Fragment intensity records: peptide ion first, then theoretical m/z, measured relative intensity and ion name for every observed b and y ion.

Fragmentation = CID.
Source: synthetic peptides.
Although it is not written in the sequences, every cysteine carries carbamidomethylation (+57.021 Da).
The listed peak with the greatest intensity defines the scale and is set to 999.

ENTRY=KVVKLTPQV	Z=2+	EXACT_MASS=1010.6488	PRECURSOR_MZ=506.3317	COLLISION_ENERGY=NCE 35
mass/charge	Int.	Annotation
228.171	100	b2
246.145	50	y2
327.239	90	b3
343.198	390	y3
383.763	40	b7++
392.750	40	y7++
442.284	40	y8++
444.245	270	y4
447.792	999	b8++
455.334	70	b4
557.329	30	y5
568.418	250	b5
669.466	270	b6
685.424	120	y6
766.519	70	b7
784.493	430	y7
883.561	400	y8
894.577	60	b8

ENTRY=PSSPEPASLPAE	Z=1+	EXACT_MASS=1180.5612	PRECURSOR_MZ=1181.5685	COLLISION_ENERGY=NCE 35
mass/charge	Int.	Annotation
369.177	20	b4
429.234	10	y4
498.219	90	b5
516.266	10	y5
595.272	150	b6
666.309	140	b7
684.356	240	y7
753.341	100	b8
866.425	999	b9
910.452	230	y9
963.478	20	b10
997.484	160	y10
1034.515	170	b11

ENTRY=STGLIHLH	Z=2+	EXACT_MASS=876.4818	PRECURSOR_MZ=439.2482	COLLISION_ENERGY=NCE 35
mass/charge	Int.	Annotation
156.077	148	y1
189.087	250	b2
246.108	136	b3
260.156	34	y4++
269.161	136	y2
316.698	34	y5++
345.208	999	y6++
359.193	340	b4
395.732	272	y7++
406.220	500	y3
472.277	102	b5
519.304	818	y4
609.336	102	b6
632.388	114	y5
689.409	988	y6
722.420	159	b7

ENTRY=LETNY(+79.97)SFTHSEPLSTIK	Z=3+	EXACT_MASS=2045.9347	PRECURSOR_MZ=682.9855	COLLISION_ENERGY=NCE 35
mass/charge	Int.	Annotation
243.134	60	b2
329.710	20	y6++
344.182	10	b3
361.245	10	y3
448.277	20	y4
458.225	10	b4
506.277	30	y9++
556.801	30	y10++
561.361	10	y5
587.234	20	b9++
630.335	20	y11++
630.750	40	b10++
658.413	110	y6
673.851	350	y12++
695.272	20	b11++
701.254	10	b5
787.456	30	y7
788.286	20	b6
795.366	70	y13++
843.856	30	b14++
852.387	100	y14++
874.488	80	y8
894.380	100	b15++
902.911	999	y15++
935.355	10	b7
967.433	60	y16++
1011.547	10	y9
1036.402	10	b8

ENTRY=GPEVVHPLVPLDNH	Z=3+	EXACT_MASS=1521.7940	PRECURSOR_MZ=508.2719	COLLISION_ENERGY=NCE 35
mass/charge	Int.	Annotation
155.081	50	b2
156.077	20	y1
270.120	70	y2
284.124	150	b3
298.145	769	y5++
310.164	40	b6++
347.680	40	y6++
358.690	10	b7++
383.193	120	b4
385.147	50	y3
404.222	10	y7++
415.232	210	b8++
452.748	290	y8++
464.766	430	b9++
482.261	70	b5
498.231	70	y4
513.293	10	b10++
521.277	150	y9++
569.835	20	b11++
570.812	609	y10++
595.283	739	y5
619.320	130	b6
620.346	769	y11++
627.348	70	b12++
684.867	999	y12++
694.352	90	y6
733.394	10	y13++
829.457	110	b8
904.489	140	y8
928.525	310	b9

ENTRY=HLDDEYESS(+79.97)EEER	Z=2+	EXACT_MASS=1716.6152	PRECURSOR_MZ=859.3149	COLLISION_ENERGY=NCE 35
mass/charge	Int.	Annotation
251.150	310	b2
304.162	430	y2
366.177	260	b3
387.159	50	b6++
433.204	220	y3
451.680	190	b7++
473.163	170	y7++
481.204	450	b4
495.196	30	b8++
562.247	260	y4
578.695	80	b9++
610.247	330	b5
619.216	20	y9++
643.216	170	b10++
676.730	200	y10++
729.245	220	y5
734.243	190	y11++
772.259	130	b12++
773.310	370	b6
790.785	10	y12++
816.277	350	y6
902.353	999	b7
989.385	220	b8
1108.383	310	y8
1237.426	50	y9
1285.426	40	b10
1352.453	519	y10
1414.468	170	b11
1467.479	480	y11
1543.511	140	b12
1580.564	90	y12